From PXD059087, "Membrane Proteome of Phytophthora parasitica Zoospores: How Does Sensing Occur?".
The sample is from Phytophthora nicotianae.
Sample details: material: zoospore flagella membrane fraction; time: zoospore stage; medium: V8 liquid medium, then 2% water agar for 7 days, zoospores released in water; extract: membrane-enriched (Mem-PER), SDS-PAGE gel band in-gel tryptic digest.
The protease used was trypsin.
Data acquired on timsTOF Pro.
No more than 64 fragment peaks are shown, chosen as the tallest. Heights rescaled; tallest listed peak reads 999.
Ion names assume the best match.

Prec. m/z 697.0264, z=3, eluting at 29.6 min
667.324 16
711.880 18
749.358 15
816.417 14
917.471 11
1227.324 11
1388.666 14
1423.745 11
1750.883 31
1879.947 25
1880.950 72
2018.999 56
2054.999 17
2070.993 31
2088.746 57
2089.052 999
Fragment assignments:
667.32  b6+
711.88  y12++
816.42  y7+
917.47  b8+
1388.67  b12+
1880.95  y16+
2089.05  parent+
Assignment: AHMVLDLHQEVDGINELR
Confidence: 0.90
Chemical formula: C89H145N27O29S
Error: +7.2 ppm
Share of listed intensity explained: 82%
Bond coverage: 5 of 17
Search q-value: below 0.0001
Neutral mass: 2088.057 Da